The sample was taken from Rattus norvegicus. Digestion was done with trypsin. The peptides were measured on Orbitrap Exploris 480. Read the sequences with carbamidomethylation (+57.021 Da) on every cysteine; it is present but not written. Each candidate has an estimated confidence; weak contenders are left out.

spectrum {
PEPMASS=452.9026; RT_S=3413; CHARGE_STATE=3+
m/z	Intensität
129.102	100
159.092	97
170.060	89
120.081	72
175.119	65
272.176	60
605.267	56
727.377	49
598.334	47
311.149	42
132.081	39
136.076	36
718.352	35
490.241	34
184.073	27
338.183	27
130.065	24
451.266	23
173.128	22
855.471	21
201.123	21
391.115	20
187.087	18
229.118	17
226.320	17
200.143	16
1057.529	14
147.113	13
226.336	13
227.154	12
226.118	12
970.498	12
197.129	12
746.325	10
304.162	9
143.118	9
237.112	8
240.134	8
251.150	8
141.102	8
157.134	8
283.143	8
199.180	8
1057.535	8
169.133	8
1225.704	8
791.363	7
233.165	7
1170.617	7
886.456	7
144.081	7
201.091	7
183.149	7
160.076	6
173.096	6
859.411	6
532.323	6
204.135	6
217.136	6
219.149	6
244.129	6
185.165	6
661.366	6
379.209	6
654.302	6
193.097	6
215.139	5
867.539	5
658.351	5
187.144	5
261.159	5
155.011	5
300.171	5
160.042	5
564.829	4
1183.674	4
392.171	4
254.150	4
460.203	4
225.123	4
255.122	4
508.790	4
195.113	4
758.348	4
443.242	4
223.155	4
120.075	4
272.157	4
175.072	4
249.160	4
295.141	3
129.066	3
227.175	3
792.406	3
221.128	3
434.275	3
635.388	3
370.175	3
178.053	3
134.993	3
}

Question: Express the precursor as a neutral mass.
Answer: It comes to 1355.686 Da, via (m/z − 1.00728) × 3.

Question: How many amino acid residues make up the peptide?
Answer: Number of residues: 10.

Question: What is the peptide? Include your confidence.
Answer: WISDKEFIYR
Certainty: very strong, 99%

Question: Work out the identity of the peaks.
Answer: [(175.119, "y1"), (338.183, "y2"), (451.266, "y3"), (598.334, "y4"), (727.377, "y5"), (855.471, "y6"), (970.498, "y7"), (1057.529, "y8"), (1170.617, "y9"), (300.171, "b2"), (272.176, "a2"), (460.203, "internal SDKE"), (120.081, "imm(F)"), (136.076, "imm(Y)"), (159.092, "imm(W)")]

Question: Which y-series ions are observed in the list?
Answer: y1, y2, y3, y4, y5, y6, y7, y8 and y9.